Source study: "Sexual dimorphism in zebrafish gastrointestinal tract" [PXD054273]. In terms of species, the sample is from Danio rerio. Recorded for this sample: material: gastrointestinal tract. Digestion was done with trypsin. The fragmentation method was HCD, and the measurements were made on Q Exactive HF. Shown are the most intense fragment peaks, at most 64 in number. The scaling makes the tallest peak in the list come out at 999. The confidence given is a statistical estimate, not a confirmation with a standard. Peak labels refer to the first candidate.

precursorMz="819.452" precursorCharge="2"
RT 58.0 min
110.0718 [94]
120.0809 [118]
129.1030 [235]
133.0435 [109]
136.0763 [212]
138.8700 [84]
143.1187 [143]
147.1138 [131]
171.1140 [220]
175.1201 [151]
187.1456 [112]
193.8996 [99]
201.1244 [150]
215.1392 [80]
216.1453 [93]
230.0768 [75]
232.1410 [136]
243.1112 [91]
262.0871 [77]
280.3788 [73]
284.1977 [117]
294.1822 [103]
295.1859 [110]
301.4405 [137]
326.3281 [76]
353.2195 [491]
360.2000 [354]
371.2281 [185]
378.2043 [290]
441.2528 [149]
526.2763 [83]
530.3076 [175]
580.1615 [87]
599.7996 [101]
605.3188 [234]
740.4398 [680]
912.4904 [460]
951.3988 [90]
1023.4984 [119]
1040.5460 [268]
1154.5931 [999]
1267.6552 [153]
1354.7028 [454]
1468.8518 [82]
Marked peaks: 1154.5931 is y10, 740.4398 is y7, 353.2195 is b4-H2O, 912.4904 is y8, 1354.7028 is y12, 360.2000 is y3, 1040.5460 is y9, 171.1140 is b2, 371.2281 is b4, 530.3076 is y5, 1267.6552 is y11, 175.1201 is y1, 201.1244 is int. IS, 143.1187 is a2, 232.1410 is y2, 284.1977 is b3, 243.1112 is int. NQ
Top hit: AVISINQD(cam)PLGIQGR - good
Modified residues: carbamidomethylation on D8
Chemical formula: C70H120N22O23
Theoretical neutral mass: 1636.8897 Da
Matched intensity: 62%
From protein: Alpha-galactosidase (naga, A0A0R4IJL2)
Protein positions: 302-316
Taxon: Danio rerio
Order taken from the database: A1-V2, P9-L10, G11-I12